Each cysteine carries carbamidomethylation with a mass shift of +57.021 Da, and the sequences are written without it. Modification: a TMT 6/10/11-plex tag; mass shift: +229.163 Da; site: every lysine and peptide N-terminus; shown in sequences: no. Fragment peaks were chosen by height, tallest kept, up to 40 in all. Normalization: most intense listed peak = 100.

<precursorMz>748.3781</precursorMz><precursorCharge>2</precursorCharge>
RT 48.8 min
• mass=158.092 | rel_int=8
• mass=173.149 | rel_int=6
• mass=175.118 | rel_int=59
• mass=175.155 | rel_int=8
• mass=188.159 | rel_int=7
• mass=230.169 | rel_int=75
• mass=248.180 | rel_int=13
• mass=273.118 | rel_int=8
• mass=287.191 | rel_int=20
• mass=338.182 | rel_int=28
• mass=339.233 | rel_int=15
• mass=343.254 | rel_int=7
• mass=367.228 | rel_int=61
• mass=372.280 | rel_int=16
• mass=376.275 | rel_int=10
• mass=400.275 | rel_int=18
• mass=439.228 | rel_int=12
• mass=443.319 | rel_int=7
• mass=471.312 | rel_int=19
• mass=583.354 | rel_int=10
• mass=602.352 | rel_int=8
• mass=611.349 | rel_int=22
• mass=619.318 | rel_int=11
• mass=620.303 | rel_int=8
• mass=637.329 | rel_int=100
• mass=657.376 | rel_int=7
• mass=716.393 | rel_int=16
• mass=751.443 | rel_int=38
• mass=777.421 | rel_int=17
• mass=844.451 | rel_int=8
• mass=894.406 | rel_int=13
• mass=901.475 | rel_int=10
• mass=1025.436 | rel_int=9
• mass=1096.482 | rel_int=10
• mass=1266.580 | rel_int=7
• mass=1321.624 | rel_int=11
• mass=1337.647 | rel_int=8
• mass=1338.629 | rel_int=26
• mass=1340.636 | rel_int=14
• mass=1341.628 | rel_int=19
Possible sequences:
1) GLAMGGAGGASFDR - firm, 99%
Mods: only the fixed ones | Formula: C60[13C]4H103N18[15N]O20S | Monoisotopic mass: 1494.7452 Da | Error: -2.4 ppm | Bond coverage: 8 of 13 | Protein: Heterogeneous nuclear ribonucleoprotein M (Hnrnpm, Q9D0E1) | Location: 607-620 | Observed mass: 1494.742 Da
What each peak is:
• mass=158.092 | rel_int=8 | annotation=y1-NH3
• mass=173.149 | rel_int=6 | annotation=none
• mass=175.118 | rel_int=59 | annotation=y1
• mass=175.155 | rel_int=8 | annotation=none
• mass=188.159 | rel_int=7 | annotation=none
• mass=230.169 | rel_int=75 | annotation=intact tag
• mass=248.180 | rel_int=13 | annotation=none
• mass=273.118 | rel_int=8 | annotation=y2-NH3
• mass=287.191 | rel_int=20 | annotation=b1
• mass=338.182 | rel_int=28 | annotation=none
• mass=339.233 | rel_int=15 | annotation=none
• mass=343.254 | rel_int=7 | annotation=none
• mass=367.228 | rel_int=61 | annotation=none
• mass=372.280 | rel_int=16 | annotation=a2
• mass=376.275 | rel_int=10 | annotation=none
• mass=400.275 | rel_int=18 | annotation=b2
• mass=439.228 | rel_int=12 | annotation=none
• mass=443.319 | rel_int=7 | annotation=a3
• mass=471.312 | rel_int=19 | annotation=b3
• mass=583.354 | rel_int=10 | annotation=none
• mass=602.352 | rel_int=8 | annotation=b4
• mass=611.349 | rel_int=22 | annotation=none
• mass=619.318 | rel_int=11 | annotation=none
• mass=620.303 | rel_int=8 | annotation=none
• mass=637.329 | rel_int=100 | annotation=none
• mass=657.376 | rel_int=7 | annotation=none
• mass=716.393 | rel_int=16 | annotation=b6
• mass=751.443 | rel_int=38 | annotation=none
• mass=777.421 | rel_int=17 | annotation=none
• mass=844.451 | rel_int=8 | annotation=b8
• mass=894.406 | rel_int=13 | annotation=y10
• mass=901.475 | rel_int=10 | annotation=b9
• mass=1025.436 | rel_int=9 | annotation=y11
• mass=1096.482 | rel_int=10 | annotation=y12
• mass=1266.580 | rel_int=7 | annotation=none
• mass=1321.624 | rel_int=11 | annotation=none
• mass=1337.647 | rel_int=8 | annotation=none
• mass=1338.629 | rel_int=26 | annotation=none
• mass=1340.636 | rel_int=14 | annotation=none
• mass=1341.628 | rel_int=19 | annotation=none

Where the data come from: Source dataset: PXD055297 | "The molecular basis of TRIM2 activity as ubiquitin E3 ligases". Organisms in this study: Homo sapiens and Mus musculus. Sample conditions: method: TMT isobaric labelling, high pH reversed-phase fractionation, nanoLC-MS/MS DDA; fraction: fraction 11. Proteins were subjected to digestion with trypsin. The fragmentation method was HCD.